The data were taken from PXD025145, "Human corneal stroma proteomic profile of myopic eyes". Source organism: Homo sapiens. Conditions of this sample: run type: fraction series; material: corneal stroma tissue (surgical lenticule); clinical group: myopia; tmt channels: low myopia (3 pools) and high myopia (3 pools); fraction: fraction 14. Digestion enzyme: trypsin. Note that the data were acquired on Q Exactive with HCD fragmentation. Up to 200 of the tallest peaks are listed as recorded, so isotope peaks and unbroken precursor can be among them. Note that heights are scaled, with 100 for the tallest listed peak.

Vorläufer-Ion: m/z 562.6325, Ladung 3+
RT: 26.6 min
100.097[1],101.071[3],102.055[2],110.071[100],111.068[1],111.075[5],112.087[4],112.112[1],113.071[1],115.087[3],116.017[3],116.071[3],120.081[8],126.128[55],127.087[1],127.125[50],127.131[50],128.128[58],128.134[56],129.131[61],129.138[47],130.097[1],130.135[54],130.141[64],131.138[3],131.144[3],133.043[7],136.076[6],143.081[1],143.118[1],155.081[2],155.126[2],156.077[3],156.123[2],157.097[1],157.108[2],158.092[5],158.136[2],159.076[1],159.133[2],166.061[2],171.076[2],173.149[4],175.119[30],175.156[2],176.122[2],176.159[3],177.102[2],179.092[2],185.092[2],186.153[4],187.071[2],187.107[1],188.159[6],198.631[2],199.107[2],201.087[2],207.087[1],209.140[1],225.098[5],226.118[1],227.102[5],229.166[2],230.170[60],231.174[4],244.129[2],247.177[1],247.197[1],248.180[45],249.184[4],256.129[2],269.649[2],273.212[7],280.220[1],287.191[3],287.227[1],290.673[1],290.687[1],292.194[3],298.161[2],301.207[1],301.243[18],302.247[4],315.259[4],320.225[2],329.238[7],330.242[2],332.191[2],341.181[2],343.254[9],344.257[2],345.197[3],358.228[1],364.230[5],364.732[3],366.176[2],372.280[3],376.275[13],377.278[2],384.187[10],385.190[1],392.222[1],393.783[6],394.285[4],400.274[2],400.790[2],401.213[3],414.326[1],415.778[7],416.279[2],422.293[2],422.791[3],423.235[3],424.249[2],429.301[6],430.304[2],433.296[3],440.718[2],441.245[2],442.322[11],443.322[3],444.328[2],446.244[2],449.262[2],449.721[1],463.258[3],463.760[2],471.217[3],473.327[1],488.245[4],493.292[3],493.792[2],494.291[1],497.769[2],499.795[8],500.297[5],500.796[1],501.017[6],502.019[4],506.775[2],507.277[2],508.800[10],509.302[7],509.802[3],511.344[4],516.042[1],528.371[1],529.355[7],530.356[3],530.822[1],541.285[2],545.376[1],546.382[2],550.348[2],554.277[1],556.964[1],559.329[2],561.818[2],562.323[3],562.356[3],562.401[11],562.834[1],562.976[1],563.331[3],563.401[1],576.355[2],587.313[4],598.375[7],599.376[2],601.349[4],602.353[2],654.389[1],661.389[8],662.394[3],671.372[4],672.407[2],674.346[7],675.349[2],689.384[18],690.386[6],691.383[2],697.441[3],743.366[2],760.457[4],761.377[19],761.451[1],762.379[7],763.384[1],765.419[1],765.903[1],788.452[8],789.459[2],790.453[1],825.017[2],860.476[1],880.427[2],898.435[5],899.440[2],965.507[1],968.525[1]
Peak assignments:
y1 +R: 175.12
y3 +PE: 401.21
y4 +S: 488.25
y5 +V: 587.31
y6 +S: 674.35
y7 +S: 761.38
y8 +H: 898.44
y8(2+): 449.72
b1 +[+229.1629]-L: 343.25
b2 +V: 442.32
b3 +S: 529.36
b4 +C[+57.0215]: 689.38
b5 +V: 788.45
b6(2+) +H: 463.26
b7(2+) +S: 506.78
y1-18: 157.11
y1-17: 158.09
y3-17: 384.19
y4-17: 471.22
y7-18: 743.37
y8-18: 880.43
y8-18(2+): 440.72
b3-18: 511.34
b4-18: 671.37
b7-18(2+): 497.77
b8-18(2+): 541.29
a1: 315.26
a2: 414.33
a4: 661.39
a5: 760.46
int(SP-28): 157.10
int(SP): 185.09
int(VS): 187.11
int(PE-28): 199.11
int(HS-18): 207.09
int(HS): 225.10
int(PE): 227.10
immonium E: 102.06
immonium H: 110.07
immonium R-17: 112.09
immonium C(cam): 133.04
tag ion: 230.17
reporter ion: 126.13
reporter ion: 127.13
reporter ion: 127.13
reporter ion: 128.13
reporter ion: 128.13
reporter ion: 129.13
reporter ion: 129.14
reporter ion: 130.14
reporter ion: 130.14
reporter ion: 131.14
reporter ion: 131.14
immonium H 13C: 111.08
y1 13C: 176.12
tag ion 13C: 231.17
b1 13C: 344.26
y3-17 13C: 385.19
b2 13C: 443.32
b6(2+) 13C: 463.76
b7(2+) 13C: 507.28
b3 13C: 530.36
a4 13C: 662.39
y6 13C: 675.35
b4 13C: 690.39
b4 13C2: 691.38
y7 13C: 762.38
y7 13C2: 763.38
b5 13C: 789.46
y8 13C: 899.44
Top hit: [+229.1629]-LVSC[+57.0215]VHSSVSPER - 0.99
Modifications: a TMT 6/10/11-plex tag on the N-terminus and carbamidomethylation on C4 | Calculated mass: 1684.8769 Da | Backbone bonds with an ion: 11 of 12 | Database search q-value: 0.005 | Protein match: Collagen alpha-3(VI) chain (COL6A3, P12111) | Protein positions: 213-225 | Protein's organism: Homo sapiens | Measured neutral mass: 1684.876 Da | Specificity: one end was not made by the enzyme | Order taken from the database: P11-E12